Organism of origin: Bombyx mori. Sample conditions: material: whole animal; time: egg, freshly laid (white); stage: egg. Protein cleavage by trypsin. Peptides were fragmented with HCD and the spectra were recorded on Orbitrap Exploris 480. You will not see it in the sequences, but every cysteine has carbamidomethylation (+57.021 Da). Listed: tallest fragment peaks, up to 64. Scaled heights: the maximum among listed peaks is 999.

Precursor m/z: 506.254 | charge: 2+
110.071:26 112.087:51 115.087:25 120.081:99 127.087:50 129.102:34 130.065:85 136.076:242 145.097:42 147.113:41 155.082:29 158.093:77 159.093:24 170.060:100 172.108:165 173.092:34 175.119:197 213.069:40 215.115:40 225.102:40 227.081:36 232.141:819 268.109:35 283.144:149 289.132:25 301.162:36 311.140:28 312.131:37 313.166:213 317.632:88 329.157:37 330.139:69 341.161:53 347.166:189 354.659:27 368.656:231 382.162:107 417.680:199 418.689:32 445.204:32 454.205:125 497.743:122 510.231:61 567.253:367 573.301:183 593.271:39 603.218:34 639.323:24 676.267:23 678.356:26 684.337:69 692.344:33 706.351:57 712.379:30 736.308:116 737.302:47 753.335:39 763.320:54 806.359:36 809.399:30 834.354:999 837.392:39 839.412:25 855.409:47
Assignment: RYESGLMR (90%)
Monoisotopic mass: 1010.4967 Da | Bond coverage: 5 of 7 | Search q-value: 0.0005 | Observed mass: 1010.493 Da | Order not fixed by the main ion series: E3-G5
Marked peaks: 112.087: Imm-R-NH3, 136.076: Imm-Y, 158.093: y1-NH3, 175.119: y1, 289.132: y2-NH3, 497.743: prec-NH3^2, 593.271: b5, 678.356: a6, 692.344: y6, 706.351: b6, 809.399: a7, 837.392: b7, 855.409: y7